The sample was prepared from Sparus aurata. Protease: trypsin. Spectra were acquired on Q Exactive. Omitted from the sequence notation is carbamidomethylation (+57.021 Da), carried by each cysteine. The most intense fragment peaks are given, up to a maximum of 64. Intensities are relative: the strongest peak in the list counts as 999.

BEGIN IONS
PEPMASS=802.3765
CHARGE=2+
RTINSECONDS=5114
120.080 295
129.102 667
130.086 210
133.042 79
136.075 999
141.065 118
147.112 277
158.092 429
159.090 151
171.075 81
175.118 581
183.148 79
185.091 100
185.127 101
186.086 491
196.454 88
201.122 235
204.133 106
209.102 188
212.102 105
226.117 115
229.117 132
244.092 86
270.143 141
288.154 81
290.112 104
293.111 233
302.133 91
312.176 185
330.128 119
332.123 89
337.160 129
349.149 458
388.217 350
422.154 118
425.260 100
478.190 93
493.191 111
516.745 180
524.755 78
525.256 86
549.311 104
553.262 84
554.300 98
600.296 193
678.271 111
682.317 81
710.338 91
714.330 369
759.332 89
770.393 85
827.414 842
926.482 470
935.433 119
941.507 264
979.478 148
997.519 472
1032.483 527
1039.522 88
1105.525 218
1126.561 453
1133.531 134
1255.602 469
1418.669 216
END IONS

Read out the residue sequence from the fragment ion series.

Precursor m/z 802.3765, charge 2+, neutral mass 1602.738 Da.

Start at 19.018 (water plus a proton) and follow the y series from the C-terminus:
y1 175.118: +156.100 = R
y2 312.176: +137.058 = H
y3 425.260: +113.084 = L/I
y4 554.300: +129.040 = E
y5 714.330: +160.030 = C(+57.02)
y6 827.414: +113.084 = L/I
y7 926.482: +99.068 = V
y8 997.519: +71.037 = A
y9 1126.561: +129.042 = E
y10 1255.602: +129.041 = E
y11 1418.669: +163.067 = Y
From the final y ion to the whole peptide (MH+): 185.08 = a mass that would fit A + N, or G + Q

Take a proton (1.007) as the start and read the b series from the N-terminus:
b2 186.086: +185.079 = a mass that would fit A + N, or G + Q
b3 349.149: +163.063 = Y
b4 478.190: +129.041 = E
b6 678.271: +200.081 = a mass that would fit A + E

From these steps alone: <185.079>YEEAVLCELHR. L = Leu or Ile.

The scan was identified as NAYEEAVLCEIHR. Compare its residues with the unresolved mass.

- NA: calculated 185.080, observed 185.079
Whole peptide: calculated 1602.746 Da, measured 1602.738.

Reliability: very strong, 99%
Explained peaks: {"imm. C(cam)": 133.042, "imm. Y": 136.075, "a2": 158.092, "y1": 175.118, "b2": 186.086, "internal YE": 293.111, "y2": 312.176, "internal EEA": 330.128, "b3-NH3": 332.123, "b3": 349.149, "internal YEE": 422.154, "y3": 425.260, "b4": 478.190, "internal AYEE": 493.191, "y4": 554.300, "b6": 678.271, "y5": 714.330, "b7-H2O": 759.332, "y6": 827.414, "y7": 926.482, "y8": 997.519, "y9": 1126.561, "y10": 1255.602, "y11": 1418.669}